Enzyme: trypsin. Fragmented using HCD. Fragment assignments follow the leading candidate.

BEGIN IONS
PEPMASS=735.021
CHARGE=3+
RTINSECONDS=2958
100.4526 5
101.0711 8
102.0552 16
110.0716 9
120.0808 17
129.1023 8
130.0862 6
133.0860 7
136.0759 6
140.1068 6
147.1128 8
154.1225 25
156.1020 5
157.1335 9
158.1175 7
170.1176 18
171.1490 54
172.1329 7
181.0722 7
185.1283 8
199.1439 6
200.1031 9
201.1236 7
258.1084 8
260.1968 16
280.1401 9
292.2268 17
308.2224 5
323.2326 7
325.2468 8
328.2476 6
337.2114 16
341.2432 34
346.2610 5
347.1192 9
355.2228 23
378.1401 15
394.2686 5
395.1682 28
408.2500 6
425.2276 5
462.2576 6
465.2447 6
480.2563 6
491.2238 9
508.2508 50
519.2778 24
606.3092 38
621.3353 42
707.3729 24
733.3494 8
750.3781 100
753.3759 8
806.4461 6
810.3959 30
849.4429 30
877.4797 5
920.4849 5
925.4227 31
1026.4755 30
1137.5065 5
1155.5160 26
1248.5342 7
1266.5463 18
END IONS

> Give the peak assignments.
101.0711: imm. Q | 102.0552: imm. E | 110.0716: imm. H | 120.0808: imm. F | 129.1023: y1-H2O | 130.0862: y1-NH3 | 147.1128: y1 | 181.0722: b1 | 200.1031: int. AQ | 258.1084: int. QE | 260.1968: y2 | 280.1401: b2 | 347.1192: int. SGSD | 395.1682: b3 | 425.2276: b7^2 | 462.2576: y4 | 480.2563: a4 | 508.2508: b4 | 519.2778: y5 | 606.3092: y6 | 621.3353: b5 | 750.3781: b6 | 753.3759: y7 | 810.3959: y8 | 849.4429: b7 | 920.4849: b8 | 925.4227: y9 | 1026.4755: y10 | 1137.5065: y11-H2O | 1155.5160: y11 | 1266.5463: y12-NH3

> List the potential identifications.
(carb)-HVDLLEVAQETDGFSGSDLK (prob. 0.90)